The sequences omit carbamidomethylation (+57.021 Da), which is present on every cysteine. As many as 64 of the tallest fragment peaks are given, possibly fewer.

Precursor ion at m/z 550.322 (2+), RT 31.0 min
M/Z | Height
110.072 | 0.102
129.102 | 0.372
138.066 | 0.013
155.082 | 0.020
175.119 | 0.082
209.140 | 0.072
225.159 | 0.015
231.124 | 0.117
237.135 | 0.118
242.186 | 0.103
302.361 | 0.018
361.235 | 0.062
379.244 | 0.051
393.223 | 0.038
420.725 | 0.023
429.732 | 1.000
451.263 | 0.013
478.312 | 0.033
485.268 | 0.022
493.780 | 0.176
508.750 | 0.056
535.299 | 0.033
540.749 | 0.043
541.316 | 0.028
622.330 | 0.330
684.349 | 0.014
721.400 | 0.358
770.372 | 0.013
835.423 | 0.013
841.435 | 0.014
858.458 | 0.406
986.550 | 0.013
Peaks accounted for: {"imm. H": 110.07, "y1": 175.12, "int HV-CO": 209.14, "b2-NH3": 225.16, "int HV": 237.14, "b2": 242.19, "b3-H2O": 361.24, "b3": 379.24, "y7-H2O²⁺": 420.73, "y7²⁺": 429.73, "b4": 478.31, "y8-NH3²⁺": 485.27, "y8²⁺": 493.78, "y4": 535.30, "parent-H2O²⁺": 541.32, "y5": 622.33, "y6": 721.40, "y7-NH3": 841.44, "y7": 858.46, "y8": 986.55}
Call: IKHVSNFVR
Confidence in the match: very high, 99%
PTMs: none
Monoisotopic mass: 1098.6298 Da
Share of listed intensity explained: 81%
Bond coverage: 6 of 8
Protein: Citron Rho-interacting kinase (CIT, O14578)
Position in protein: 70-78
Taxon: Homo sapiens

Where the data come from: Sample from Homo sapiens. Experimental condition: material: cultured breast cancer cells. The peptides result from digestion with trypsin. Precursors were fragmented using HCD.